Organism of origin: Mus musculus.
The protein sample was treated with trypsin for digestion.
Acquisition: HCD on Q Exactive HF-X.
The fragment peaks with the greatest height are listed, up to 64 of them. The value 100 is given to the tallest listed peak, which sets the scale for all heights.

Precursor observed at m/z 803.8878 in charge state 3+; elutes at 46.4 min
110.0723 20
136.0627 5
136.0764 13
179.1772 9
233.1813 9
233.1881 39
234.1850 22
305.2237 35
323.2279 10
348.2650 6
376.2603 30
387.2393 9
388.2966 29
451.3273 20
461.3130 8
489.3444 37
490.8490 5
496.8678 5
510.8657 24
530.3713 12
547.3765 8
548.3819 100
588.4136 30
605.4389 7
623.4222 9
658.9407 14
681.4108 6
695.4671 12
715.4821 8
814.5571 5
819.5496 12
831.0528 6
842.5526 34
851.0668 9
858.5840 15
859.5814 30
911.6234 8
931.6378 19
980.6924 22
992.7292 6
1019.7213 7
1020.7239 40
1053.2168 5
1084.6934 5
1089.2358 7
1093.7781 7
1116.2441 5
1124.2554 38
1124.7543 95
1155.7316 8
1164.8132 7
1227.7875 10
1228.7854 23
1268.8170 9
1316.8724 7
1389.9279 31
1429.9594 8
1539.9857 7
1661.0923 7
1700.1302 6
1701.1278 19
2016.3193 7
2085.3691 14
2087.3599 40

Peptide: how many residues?
A total of 11 residues.

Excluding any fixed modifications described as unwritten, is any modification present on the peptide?
Yes, it carries a TMTpro tag on the N-terminus, a TMTpro tag on K4, a TMTpro tag on K9 and a TMTpro tag on K11.

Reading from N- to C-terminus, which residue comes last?
K, lysine.

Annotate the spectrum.
451.3273 [y1], 548.3819 [y2], 980.6924 [y3], 490.8490 [y3++], 1093.7781 [y4], 1164.8132 [y5], 1389.9279 [y7], 695.4671 [y7++], 911.6234 [y8++], 376.2603 [b1], 489.3444 [b2], 588.4136 [b3], 1020.7239 [b4], 510.8657 [b4++], 623.4222 [b6++], 1316.8724 [b7], 658.9407 [b7++], 1429.9594 [b8], 715.4821 [b8++], 931.6378 [b9++], 530.3713 [y2-H2O], 348.2650 [a1], 992.7292 [a4], 842.5526 [PQAIK(tmtpro) internal]

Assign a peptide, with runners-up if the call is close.
(tmtpro)-ALVK(tmtpro)PQAIK(tmtpro)PK(tmtpro) (99%)